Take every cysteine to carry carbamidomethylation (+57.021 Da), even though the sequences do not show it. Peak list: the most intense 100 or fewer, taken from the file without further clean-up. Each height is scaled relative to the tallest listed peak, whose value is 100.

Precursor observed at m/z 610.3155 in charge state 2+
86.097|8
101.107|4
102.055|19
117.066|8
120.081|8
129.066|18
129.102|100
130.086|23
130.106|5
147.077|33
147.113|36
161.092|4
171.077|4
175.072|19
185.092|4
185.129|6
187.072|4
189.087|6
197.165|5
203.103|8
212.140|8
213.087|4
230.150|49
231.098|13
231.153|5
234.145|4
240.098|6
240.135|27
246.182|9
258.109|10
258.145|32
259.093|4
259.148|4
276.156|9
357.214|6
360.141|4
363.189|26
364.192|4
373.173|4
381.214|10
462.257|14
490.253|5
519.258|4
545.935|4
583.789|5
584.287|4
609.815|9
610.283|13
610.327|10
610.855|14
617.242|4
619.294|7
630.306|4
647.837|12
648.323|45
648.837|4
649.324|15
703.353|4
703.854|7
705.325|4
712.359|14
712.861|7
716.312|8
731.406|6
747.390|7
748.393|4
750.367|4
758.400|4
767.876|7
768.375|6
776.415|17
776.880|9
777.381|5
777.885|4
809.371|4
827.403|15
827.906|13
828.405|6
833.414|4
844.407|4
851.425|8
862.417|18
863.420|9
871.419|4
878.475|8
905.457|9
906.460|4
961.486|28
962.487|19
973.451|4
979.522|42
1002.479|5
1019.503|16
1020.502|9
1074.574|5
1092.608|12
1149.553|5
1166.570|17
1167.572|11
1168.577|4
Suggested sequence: KEVN[+0.9840]N[+0.9840]ELIMK
Probability correct: 55%
Other contenders: KEVN[+0.9840]NELIMK picked at isotope +1, probability 40%
Either deamidation, or the instrument picked a heavier isotope.
Neutral mass: 1218.616 Da
Peak assignments for the first candidate: 86.097 (L/I immonium) | 101.107 (a1) | 102.055 (E immonium) | 129.102 (y1-H2O) | 130.086 (y1-NH3) | 130.106 (y1-H2O isotope) | 147.113 (y1) | 230.150 (a2) | 231.153 (a2 isotope) | 240.135 (b2-H2O) | 258.145 (b2) | 259.148 (b2 isotope) | 357.214 (b3) | 716.312 (b6)

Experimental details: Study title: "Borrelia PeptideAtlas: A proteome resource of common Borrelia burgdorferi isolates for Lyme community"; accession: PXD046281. The sample was taken from Borreliella burgdorferi. Recorded for this sample: run type: fraction series; strain: B31-5A4; extract: total proteome, high pH reversed-phase fractionation; fraction: fraction 6.